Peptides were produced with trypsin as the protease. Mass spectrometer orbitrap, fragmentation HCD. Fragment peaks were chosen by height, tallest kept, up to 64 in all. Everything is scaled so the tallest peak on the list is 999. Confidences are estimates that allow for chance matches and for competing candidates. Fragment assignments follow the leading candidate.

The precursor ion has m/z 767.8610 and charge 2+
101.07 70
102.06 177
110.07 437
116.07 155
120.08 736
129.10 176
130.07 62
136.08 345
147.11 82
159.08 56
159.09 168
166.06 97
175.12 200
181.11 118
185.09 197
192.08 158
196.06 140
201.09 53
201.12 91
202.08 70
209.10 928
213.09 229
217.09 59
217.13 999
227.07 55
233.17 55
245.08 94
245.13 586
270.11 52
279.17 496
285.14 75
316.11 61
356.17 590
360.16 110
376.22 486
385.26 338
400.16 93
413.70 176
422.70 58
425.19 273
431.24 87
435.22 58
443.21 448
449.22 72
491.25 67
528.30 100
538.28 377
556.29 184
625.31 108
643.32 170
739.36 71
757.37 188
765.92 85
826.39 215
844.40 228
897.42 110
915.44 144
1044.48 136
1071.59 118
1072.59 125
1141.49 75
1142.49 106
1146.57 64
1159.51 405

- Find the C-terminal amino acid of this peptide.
  L/I (leucine or isoleucine).

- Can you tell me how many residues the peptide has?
  A total of 14 residues.

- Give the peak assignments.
  279.17 y2 +FI, 376.22 y3 +P, 491.25 y4 +D, 209.10 b2 +AH, 356.17 b3 +F, 443.21 b4 +S, 556.29 b5 +I, 643.32 b6 +S, 757.37 b7 +N, 844.40 b8 +S, 422.70 b8^2+, 915.44 b9 +A, 1044.48 b10 +E, 1159.51 b11 +D, 425.19 b4-18, 538.28 b5-18, 625.31 b6-18, 739.36 b7-18, 826.39 b8-18, 413.70 b8-18^2+, 897.42 b9-18, 449.22 b9-18^2+, 1141.49 b11-18, 1142.49 b11-17, 181.11 a2, 528.30 a5, 159.08 int SA, 185.09 int DP-28, 201.09 int AE, 201.12 int SI, 202.08 int SN, 213.09 int DP, 217.13 int PF-28, 227.07 int ED-18, 245.08 int ED, 245.13 int PF, 285.14 int HF, 360.16 int DPF, 435.22 int FSIS, 102.06 imm E, 110.07 imm H, 120.08 imm F

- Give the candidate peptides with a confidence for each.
  AHFSISNSAEDPFI - confident

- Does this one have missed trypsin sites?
  Missed cleavages: none.

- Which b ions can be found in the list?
  b2, b3, b4, b5, b6, b7, b8, b9, b10 and b11.

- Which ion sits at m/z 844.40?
  m/z 844.40 corresponds to b8, i.e. the first 8 residues (AHFSISNS), charge 1+.